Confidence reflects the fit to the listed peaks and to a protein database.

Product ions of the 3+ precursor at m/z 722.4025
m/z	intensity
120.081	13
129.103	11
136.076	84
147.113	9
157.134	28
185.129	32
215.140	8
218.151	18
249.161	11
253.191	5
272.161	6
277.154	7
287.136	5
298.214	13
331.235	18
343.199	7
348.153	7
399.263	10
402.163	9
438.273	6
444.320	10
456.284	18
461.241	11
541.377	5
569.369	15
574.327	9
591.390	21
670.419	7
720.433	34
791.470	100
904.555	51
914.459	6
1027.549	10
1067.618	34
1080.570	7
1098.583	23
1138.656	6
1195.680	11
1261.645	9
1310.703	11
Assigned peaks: {"147.113": "y1 +K", "218.151": "y2 +A", "331.235": "y3 +L", "444.320": "y4 +L", "591.390": "y5 +F", "720.433": "y6 +E", "791.470": "y7 +A", "904.555": "y8 +L", "1067.618": "y9 +Y", "1138.656": "y10 +A", "1195.680": "y11 +G", "1310.703": "y12 +D", "185.129": "b2 +AL", "298.214": "b3 +I", "399.263": "b4 +T", "456.284": "b5 +G", "569.369": "b6 +I", "670.419": "b7 +T", "1027.549": "b11", "1098.583": "b12 +A", "1261.645": "b13 +Y", "129.103": "y1-H2O", "438.273": "b5-H2O", "1080.570": "b12-H2O", "157.134": "a2", "541.377": "a6", "215.140": "IT internal", "249.161": "YL-CO internal", "272.161": "ITG internal", "277.154": "YL internal", "287.136": "TGQ internal", "402.163": "TGQD internal", "461.241": "LAEF internal", "120.081": "immonium F", "136.076": "immonium Y"}
Peptide call: ALITGITGQDGAYLAEFLLAK
Reliability: near certain
Other candidates: none
PTMs: none | Formula: C100H161N23O30 | Calculated mass: 2164.1780 Da | Precursor error: +3.6 ppm | Share of listed intensity explained: 95% | Protein match: GDP-mannose 4,6-dehydratase (gmd, Q72EX0) | Position in protein: 4-24 | Protein's organism: Nitratidesulfovibrio vulgaris

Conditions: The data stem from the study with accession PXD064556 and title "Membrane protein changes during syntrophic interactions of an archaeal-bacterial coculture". Species in the dataset: Nitratidesulfovibrio vulgaris str. Hildenborough and Methanococcus maripaludis S2. Sample conditions: material: whole cells; medium: CCMA medium, anaerobic, 37 °C; time: stationary phase. Peptides were produced with trypsin as the protease. Spectra were acquired by HCD fragmentation; the instrument was Orbitrap Exploris 480.